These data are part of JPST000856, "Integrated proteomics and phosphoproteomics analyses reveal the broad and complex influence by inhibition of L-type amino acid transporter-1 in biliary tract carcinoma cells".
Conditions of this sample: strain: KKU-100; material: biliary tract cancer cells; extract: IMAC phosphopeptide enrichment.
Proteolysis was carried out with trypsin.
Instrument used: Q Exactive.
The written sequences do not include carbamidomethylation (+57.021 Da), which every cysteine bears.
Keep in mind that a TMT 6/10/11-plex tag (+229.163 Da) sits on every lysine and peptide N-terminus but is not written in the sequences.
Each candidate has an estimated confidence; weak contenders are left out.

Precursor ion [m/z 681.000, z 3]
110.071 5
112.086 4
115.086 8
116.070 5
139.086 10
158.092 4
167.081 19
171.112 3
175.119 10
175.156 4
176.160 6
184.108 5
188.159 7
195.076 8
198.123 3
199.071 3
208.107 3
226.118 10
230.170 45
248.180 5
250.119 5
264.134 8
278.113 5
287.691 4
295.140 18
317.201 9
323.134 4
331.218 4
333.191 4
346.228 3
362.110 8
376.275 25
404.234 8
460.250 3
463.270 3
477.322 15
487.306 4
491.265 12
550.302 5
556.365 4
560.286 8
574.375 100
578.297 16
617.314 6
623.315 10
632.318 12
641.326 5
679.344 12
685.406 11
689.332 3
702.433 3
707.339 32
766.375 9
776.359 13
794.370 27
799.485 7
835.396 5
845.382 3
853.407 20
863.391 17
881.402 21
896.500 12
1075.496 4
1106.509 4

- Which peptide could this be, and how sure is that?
  SSSSESSPPS[Phospho]PQPTK
Assignment confidence: 98%

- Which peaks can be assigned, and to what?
  198.123 = PQ-CO internal; 226.118 = PQ internal; 230.170 = intact tag; 287.691 = y3++; 317.201 = b1+; 362.110 = PPS[Phospho] internal; 376.275 = y1+; 404.234 = b2+; 463.270 = a3+; 477.322 = y2+; 491.265 = b3+; 550.302 = a4+; 556.365 = y3-H2O+; 560.286 = b4-H2O+; 574.375 = y3+; 578.297 = b4+; 679.344 = a5+; 685.406 = y4-NH3+; 689.332 = b5-H2O+; 702.433 = y4+; 707.339 = b5+; 766.375 = a6+; 776.359 = b6-H2O+; 794.370 = b6+; 799.485 = y5+; 853.407 = a7+; 863.391 = b7-H2O+; 881.402 = b7+